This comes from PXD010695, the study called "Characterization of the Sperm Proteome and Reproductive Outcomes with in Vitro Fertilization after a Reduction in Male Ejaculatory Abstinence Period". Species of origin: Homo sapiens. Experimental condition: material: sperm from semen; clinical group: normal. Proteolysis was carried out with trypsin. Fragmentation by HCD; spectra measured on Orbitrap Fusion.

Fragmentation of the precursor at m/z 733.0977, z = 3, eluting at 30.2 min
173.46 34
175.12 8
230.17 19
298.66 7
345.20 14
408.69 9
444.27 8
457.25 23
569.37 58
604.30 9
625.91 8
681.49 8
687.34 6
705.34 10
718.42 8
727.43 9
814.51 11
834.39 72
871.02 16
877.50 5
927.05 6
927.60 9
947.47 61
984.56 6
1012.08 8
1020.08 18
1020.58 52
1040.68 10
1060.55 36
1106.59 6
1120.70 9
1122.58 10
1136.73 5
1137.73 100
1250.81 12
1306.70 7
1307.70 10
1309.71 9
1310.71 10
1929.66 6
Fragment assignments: {"175.12": "y1+ +R", "457.25": "y4+ +PQG", "814.51": "y5+ +K(tmt)", "927.60": "y6+ +I", "1040.68": "y7+ +L", "1137.73": "y8+ +P", "569.37": "y8++", "1250.81": "y9+ +L", "625.91": "y9++", "927.05": "y14++", "345.20": "b1+ +(tmt)-D", "444.27": "b2+ +V", "604.30": "b3+ +C(cam)", "705.34": "b4+ +T", "834.39": "b5+ +E", "947.47": "b6+ +L", "1060.55": "b7+ +L", "871.02": "b11++", "1120.70": "y8-NH3+", "687.34": "b4-H2O+", "727.43": "p-NH3+++", "681.49": "internal PLIK(tmt)", "230.17": "tag ion"}
What it could be:
1. (tmt)-DVC(cam)TELLPLIK(tmt)PQGR (almost certain)
Mods: a TMT 6/10/11-plex tag on the N-terminus, carbamidomethylation on C3 and a TMT 6/10/11-plex tag on K11
Precursor mass error: +0.3 ppm
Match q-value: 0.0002
Species: Homo sapiens